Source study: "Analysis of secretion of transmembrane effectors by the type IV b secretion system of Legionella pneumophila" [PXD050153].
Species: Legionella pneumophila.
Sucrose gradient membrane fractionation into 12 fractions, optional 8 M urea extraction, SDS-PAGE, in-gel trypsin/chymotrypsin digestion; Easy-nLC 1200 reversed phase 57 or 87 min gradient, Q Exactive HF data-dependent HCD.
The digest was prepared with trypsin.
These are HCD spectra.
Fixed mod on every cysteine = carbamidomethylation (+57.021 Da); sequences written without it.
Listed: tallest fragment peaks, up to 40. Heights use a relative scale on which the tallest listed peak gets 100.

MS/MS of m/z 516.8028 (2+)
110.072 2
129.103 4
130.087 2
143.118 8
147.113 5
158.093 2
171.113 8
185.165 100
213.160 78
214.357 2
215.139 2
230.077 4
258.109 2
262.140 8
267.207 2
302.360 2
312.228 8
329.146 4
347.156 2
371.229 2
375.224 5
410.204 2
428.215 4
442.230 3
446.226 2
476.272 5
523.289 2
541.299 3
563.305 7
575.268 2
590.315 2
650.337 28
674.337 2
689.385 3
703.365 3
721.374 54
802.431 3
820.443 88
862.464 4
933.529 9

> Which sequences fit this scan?
VLVASSTIDK [high]

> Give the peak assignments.
129.10 [y1-H2O+], 130.09 [y1-NH3+], 143.12 [int(VA-CO)], 147.11 [y1+], 171.11 [int(VA)], 185.17 [a2+], 213.16 [b2+], 215.14 [int(TI)], 262.14 [y2+], 312.23 [b3+], 347.16 [int(ASST)], 371.23 [int(LVAS)], 375.22 [y3+], 476.27 [y4+], 563.31 [y5+], 650.34 [y6+], 703.37 [y7-H2O+], 721.37 [y7+], 802.43 [y8-H2O+], 820.44 [y8+], 933.53 [y9+]

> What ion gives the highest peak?
m/z 185.165 is assigned as a2+, that is, the first 2 residues (VL), charge 1+, minus CO.

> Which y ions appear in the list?
y1, y2, y3, y4, y5, y6, y7, y8 and y9.

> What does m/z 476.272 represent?
At m/z 476.272 the ion is y4+, which denotes the last 4 residues (TIDK), charge 1+.

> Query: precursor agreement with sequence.
Against the calculated m/z of 516.8004, the error is +4.6 ppm.